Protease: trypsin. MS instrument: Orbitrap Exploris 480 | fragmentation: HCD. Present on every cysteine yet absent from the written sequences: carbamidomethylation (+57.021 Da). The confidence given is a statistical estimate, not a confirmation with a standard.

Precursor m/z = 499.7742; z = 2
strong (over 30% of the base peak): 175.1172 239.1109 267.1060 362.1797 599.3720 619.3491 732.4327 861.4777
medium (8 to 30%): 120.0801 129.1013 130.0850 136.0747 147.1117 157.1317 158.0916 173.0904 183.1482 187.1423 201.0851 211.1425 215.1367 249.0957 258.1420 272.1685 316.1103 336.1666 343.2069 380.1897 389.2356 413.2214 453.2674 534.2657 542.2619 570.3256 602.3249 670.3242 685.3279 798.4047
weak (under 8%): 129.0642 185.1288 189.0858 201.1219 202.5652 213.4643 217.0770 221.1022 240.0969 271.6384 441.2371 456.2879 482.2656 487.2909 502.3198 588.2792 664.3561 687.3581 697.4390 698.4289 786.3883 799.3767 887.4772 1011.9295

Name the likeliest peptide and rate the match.
HEIPALYR (confidence 0.95)

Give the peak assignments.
{"imm(Y)": 136.0747, "y1-NH3": 158.0916, "y1": 175.1172, "int(IP-CO)": 183.1482, "int(IP)": 211.1425, "a2": 239.1109, "b2-H2O": 249.0957, "b2": 267.1060, "b3-H2O": 362.1797, "b3": 380.1897, "y5-NH3": 602.3249, "y5": 619.3491, "y6": 732.4327, "y7": 861.4777}

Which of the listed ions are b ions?
b2 and b3.

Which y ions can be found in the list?
y1, y5, y6 and y7.

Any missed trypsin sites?
None.